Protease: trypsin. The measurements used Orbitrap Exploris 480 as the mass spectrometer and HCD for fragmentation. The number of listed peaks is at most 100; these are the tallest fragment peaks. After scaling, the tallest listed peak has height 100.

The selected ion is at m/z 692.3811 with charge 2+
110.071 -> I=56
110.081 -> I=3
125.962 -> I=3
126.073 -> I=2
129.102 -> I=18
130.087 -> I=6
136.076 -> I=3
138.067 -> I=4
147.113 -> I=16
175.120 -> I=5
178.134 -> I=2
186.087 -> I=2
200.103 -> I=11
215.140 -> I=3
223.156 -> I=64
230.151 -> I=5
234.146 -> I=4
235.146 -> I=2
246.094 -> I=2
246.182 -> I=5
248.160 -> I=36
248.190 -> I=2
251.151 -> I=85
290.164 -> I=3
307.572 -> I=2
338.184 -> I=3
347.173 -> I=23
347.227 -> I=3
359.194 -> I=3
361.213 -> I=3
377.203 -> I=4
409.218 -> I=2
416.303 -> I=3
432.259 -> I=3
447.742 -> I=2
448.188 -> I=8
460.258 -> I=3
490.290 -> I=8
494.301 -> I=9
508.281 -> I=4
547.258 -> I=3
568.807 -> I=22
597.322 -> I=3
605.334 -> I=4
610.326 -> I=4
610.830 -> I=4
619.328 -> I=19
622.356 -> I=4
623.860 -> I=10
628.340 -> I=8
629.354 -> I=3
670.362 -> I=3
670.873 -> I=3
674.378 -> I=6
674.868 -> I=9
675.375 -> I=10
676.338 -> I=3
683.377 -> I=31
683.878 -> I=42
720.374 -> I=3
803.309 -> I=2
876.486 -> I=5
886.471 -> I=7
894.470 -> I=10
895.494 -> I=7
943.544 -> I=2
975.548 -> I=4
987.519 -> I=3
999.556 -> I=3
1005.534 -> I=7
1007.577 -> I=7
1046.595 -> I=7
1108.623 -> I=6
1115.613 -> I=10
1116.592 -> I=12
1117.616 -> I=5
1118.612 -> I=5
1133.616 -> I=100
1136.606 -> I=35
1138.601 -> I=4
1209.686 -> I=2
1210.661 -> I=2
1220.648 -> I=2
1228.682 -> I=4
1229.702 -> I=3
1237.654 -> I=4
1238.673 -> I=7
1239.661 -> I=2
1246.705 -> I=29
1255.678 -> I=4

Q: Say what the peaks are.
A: 147.113 -> y1; 248.160 -> y2; 377.203 -> y3; 490.290 -> y4; 619.328 -> y5; 720.374 -> y6; 876.486 -> y7; 975.548 -> y8; 1046.595 -> y9; 1133.616 -> y10; 1246.705 -> y11; 623.860 -> y11^2; 251.151 -> b2; 338.184 -> b3; 409.218 -> b4; 508.281 -> b5; 894.470 -> b8; 447.742 -> b8^2; 1007.577 -> b9; 1136.606 -> b10; 568.807 -> b10^2; 1237.654 -> b11; 129.102 -> y1-H2O; 130.087 -> y1-NH3; 230.151 -> y2-H2O; 359.194 -> y3-H2O; 1115.613 -> y10-H2O; 1116.592 -> y10-NH3; 1228.682 -> y11-H2O; 1118.612 -> b10-H2O; 1220.648 -> b11-NH3; 610.326 -> b11-H2O^2; 223.156 -> a2; 683.377 -> precursor-H2O^2; 683.878 -> precursor-NH3^2; 110.071 -> immonium H; 610.830 -> b11-H2O^2 isotope

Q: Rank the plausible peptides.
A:
- HLSAVRTELETK | fairly high